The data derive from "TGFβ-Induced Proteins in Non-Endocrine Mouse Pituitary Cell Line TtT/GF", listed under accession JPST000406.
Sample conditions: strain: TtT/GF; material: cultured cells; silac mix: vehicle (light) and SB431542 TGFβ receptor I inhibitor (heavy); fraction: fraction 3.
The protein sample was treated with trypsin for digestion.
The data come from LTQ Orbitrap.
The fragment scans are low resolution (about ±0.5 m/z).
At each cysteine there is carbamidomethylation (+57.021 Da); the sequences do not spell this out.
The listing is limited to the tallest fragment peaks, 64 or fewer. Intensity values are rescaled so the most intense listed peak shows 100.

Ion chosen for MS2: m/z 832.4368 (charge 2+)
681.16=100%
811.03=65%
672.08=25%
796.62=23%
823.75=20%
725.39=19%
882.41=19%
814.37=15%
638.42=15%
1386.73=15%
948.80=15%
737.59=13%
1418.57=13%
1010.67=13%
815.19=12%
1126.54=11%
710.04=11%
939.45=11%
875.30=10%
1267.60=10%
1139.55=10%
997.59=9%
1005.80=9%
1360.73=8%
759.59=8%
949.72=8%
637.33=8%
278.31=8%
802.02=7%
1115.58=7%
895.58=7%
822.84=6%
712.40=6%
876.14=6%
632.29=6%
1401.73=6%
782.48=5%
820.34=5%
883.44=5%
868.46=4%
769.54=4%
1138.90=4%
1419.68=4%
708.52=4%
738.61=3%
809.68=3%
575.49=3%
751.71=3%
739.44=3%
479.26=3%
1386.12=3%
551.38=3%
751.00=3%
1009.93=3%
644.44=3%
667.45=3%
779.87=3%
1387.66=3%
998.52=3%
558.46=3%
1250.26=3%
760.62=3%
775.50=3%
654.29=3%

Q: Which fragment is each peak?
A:
278.31	y2 +PR[Label:13C(6)]
551.38	y4 +CI
638.42	y5 +S
725.39	y6 +S
796.62	y7 +A
895.58	y8 +V
1010.67	y9 +D
1139.55	y10 +E
1267.60	y11 +Q
654.29	b6
769.54	b7 +D
868.46	b8 +V
939.45	b9 +A
1386.73	b13
637.33	b6-NH3
823.75	precursor-H2O++
1387.66	b13 isotope

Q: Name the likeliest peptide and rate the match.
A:
1) LGLIQEDVASSCIPR[Label:13C(6)] [90%]

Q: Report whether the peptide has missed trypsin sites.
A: It has none.